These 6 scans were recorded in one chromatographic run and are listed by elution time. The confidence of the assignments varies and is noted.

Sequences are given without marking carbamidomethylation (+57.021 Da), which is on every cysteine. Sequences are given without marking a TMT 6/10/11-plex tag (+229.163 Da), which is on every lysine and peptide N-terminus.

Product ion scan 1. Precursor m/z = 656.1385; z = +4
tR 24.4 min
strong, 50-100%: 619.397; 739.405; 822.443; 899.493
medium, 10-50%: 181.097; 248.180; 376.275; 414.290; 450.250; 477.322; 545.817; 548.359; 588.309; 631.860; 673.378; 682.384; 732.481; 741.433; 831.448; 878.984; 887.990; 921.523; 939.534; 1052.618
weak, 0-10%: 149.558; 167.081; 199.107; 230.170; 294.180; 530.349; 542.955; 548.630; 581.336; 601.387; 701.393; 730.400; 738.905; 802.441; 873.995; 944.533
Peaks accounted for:
m/z 230.170: whole tag
m/z 376.275: y1
m/z 477.322: y2
m/z 530.349: y3-H2O
m/z 545.817: b5^2
m/z 548.359: y3
m/z 581.336: b6^2
m/z 601.387: y4-H2O
m/z 619.397: y4
m/z 631.860: b7^2
m/z 673.378: b8-H2O^2
m/z 682.384: b8^2
m/z 730.400: b9-H2O^2
m/z 732.481: y5
m/z 739.405: b9^2
m/z 822.443: b11-H2O^2
m/z 831.448: b11^2
m/z 878.984: b12-H2O^2
m/z 887.990: b12^2
m/z 944.533: b13^2
Candidate: YKPQDATTNPSLILAATK isolated at M+2 (very strong, 99%)
Molecular formula: C110[13C]12H202N25[15N]3O34
Matched intensity: 58%
Bonds covered: 12 of 17
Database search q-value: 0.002
Protein match: Transaldolase (CTHT_0013420, G0S1F6)
Protein positions: 28-45

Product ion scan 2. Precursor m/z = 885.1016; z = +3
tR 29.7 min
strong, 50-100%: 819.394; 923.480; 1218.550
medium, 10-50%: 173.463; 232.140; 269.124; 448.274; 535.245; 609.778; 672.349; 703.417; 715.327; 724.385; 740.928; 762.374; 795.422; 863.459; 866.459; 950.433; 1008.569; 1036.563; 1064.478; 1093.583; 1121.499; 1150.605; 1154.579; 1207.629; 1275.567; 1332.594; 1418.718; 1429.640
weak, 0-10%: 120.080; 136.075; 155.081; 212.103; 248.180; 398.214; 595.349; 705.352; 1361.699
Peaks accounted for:
m/z 120.080: F immonium
m/z 155.081: int(GP)
m/z 212.103: int(GGP)
m/z 232.140: y2
m/z 269.124: int(PGN)
m/z 448.274: b2
m/z 535.245: y5
m/z 609.778: y13^2
m/z 705.352: y7
m/z 724.385: b4
m/z 762.374: y8
m/z 795.422: b5
m/z 819.394: y9
m/z 866.459: b6
m/z 923.480: b7
m/z 950.433: y10
m/z 1008.569: a8
m/z 1036.563: b8
m/z 1064.478: y11
m/z 1093.583: b9
m/z 1121.499: y12
m/z 1150.605: b10
m/z 1207.629: b11
m/z 1218.550: y13
m/z 1275.567: y14
m/z 1332.594: y15
Candidate: AFFEAAGLGGGP(ox)GGPGNMGGGLSTDGR isolated at M+1 (strong, 90%)
Molecular formula: C110[13C]4H175N32[15N]O38S
Matched intensity: 80%
Bonds covered: 20 of 26
Protein match: V-type proton ATPase subunit (CTHT_0006530, G0RYF7)
Protein positions: 276-302

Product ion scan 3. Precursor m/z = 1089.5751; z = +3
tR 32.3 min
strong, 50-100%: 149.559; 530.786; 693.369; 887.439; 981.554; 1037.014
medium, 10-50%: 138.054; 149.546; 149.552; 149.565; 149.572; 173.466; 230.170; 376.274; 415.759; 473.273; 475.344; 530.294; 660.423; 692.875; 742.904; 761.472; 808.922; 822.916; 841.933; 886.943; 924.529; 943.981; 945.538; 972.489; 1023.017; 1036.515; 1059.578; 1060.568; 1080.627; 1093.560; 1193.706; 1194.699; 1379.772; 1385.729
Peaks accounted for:
m/z 230.170: whole tag
m/z 376.274: y1
m/z 415.759: b4^2
m/z 473.273: b5^2
m/z 475.344: y2
m/z 530.786: b6^2
m/z 660.423: y4
m/z 693.369: b9^2
m/z 742.904: b10^2
m/z 761.472: y5
m/z 822.916: b11^2
m/z 887.439: b12^2
m/z 924.529: y6
m/z 943.981: b13^2
m/z 945.538: b5
m/z 972.489: b14^2
m/z 981.554: y7
m/z 1037.014: b15^2
m/z 1060.568: b6
m/z 1080.627: y8
m/z 1093.560: b16^2
m/z 1193.706: y9
m/z 1379.772: y11
m/z 1385.729: b9
Candidate: AKGDN(deam)DPLDVCEIGELVGYTGQVK isolated at M+1 (strong, 90%)
Molecular formula: C134[13C]12H236N31[15N]3O47S
Matched intensity: 70%
Bonds covered: 17 of 23
Protein match: Inorganic pyrophosphatase (CTHT_0054290, G0SBP3)
Protein positions: 211-234

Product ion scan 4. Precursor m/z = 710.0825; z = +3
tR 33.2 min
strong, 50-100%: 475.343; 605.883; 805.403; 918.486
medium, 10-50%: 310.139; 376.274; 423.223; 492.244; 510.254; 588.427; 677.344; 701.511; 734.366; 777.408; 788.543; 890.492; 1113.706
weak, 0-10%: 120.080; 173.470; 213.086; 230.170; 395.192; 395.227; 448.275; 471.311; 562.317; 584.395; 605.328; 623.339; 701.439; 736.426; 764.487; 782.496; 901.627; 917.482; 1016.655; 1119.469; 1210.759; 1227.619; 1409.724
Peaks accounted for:
m/z 120.080: F immonium
m/z 213.086: int(PD)
m/z 230.170: whole tag
m/z 310.139: int(PPD)
m/z 376.274: y1
m/z 423.223: int(LPPD)
m/z 448.275: b2
m/z 475.343: y2
m/z 510.254: int(PPDLS)
m/z 562.317: b3
m/z 588.427: y3
m/z 605.883: y9^2
m/z 623.339: int(PPDLSL)
m/z 677.344: b4
m/z 701.511: y4
m/z 734.366: b5
m/z 777.408: a6
m/z 788.543: y5
m/z 805.403: b6
m/z 890.492: a7
m/z 901.627: y6
m/z 918.486: b7
m/z 1016.655: y7
m/z 1113.706: y8
m/z 1210.759: y9
m/z 1227.619: b10
m/z 1409.724: b12-H2O
Candidate: FANN(deam)GALPPDLSLIVK (very strong, 99%)
Molecular formula: C93[13C]8H164N20[15N]2O27
Precursor error: -4.2 ppm
Matched intensity: 87%
Bonds covered: 14 of 15
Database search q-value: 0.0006
Protein match: quinol--cytochrome-c reductase (CTHT_0059510, G0SES2)
Protein positions: 177-192

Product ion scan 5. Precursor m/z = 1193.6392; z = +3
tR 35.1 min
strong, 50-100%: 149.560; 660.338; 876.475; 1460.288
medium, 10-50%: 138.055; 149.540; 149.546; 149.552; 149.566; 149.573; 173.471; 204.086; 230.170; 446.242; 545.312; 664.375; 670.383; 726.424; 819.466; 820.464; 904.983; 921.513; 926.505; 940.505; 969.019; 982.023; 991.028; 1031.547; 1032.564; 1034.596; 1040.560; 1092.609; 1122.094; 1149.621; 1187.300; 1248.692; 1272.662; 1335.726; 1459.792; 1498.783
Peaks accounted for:
m/z 230.170: whole tag
m/z 446.242: b2
m/z 545.312: b3
m/z 660.338: b4
m/z 664.375: y5
m/z 726.424: b12^2
m/z 820.464: y7
m/z 876.475: b15^2
m/z 904.983: b16^2
m/z 921.513: y8
m/z 940.505: b17^2
m/z 982.023: b18-H2O^2
m/z 991.028: b18^2
m/z 1031.547: b19-H2O^2
m/z 1034.596: y9
m/z 1040.560: b19^2
m/z 1122.094: b20^2
m/z 1149.621: y10
m/z 1187.300: precursor-H2O^3
m/z 1248.692: y11
m/z 1272.662: b23^2
m/z 1335.726: y12
m/z 1459.792: y28^2
m/z 1460.288: y28^2+i
m/z 1498.783: y13
Candidate: SEVN(deam)GRPLAALLANDGATVYSVDITGVQLFTR isolated at M+1 (strong, 90%)
Molecular formula: C155[13C]4H258N41[15N]O51
Matched intensity: 72%
Bonds covered: 16 of 31
Protein match: Methylenetetrahydrofolate dehydrogenase [NAD(+)] (CTHT_0009210, G0S093)
Protein positions: 196-227

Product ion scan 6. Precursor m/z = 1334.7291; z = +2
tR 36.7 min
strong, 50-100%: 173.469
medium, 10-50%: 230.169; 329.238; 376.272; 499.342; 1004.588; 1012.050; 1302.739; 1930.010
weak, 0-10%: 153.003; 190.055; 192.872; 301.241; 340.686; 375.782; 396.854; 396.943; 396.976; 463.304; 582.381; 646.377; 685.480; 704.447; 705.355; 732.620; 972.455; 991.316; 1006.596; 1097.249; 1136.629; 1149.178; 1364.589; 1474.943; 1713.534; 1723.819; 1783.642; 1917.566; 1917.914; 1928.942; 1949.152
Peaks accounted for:
m/z 230.169: whole tag
m/z 301.241: a1
m/z 329.238: b1
m/z 376.272: y1
m/z 463.304: y2
m/z 499.342: b3
m/z 582.381: b4-CH4SO
m/z 646.377: b4
m/z 704.447: y5
m/z 1004.588: y9
Candidate: VLGM(ox)PPFVADFLMGGVSAAVSK isolated at M+1 (moderate, 80%)

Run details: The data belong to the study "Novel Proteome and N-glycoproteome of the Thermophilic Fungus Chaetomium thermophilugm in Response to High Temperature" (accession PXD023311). The origin of the sample is Thermochaetoides thermophila. Digestion of the proteins employed trypsin. The spectra come from Q Exactive Plus, and fragmentation was by HCD.